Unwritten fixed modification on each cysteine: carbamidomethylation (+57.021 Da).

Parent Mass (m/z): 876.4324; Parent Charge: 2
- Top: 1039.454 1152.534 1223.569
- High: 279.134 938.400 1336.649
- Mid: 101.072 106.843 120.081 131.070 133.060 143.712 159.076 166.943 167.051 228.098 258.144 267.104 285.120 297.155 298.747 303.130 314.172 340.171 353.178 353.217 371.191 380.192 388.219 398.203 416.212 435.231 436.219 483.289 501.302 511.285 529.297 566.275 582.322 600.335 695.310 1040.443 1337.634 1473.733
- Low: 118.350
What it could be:
* GTSGLLALTNEEMRPY (very strong, 99%)
Mods: none
Formula: C75H122N20O26S
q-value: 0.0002
Termini: one end was not made by the enzyme
Ion assignments: 159.076 (b2), 228.098 (b3-H2O), 258.144 (internal SGL), 279.134 (y2), 285.120 (b4-H2O), 303.130 (b4), 388.219 (a5), 398.203 (b5-H2O), 416.212 (b5), 435.231 (y3), 501.302 (a6), 511.285 (b6-H2O), 529.297 (b6), 566.275 (y4), 582.322 (b7-H2O), 600.335 (b7), 695.310 (y5), 938.400 (y7), 1039.454 (y8), 1152.534 (y9), 1223.569 (y10), 1336.649 (y11), 1473.733 (b14)

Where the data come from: Proteins were digested with trypsin. The peptide ions were fragmented by HCD; the mass spectrometer was Q Exactive HF.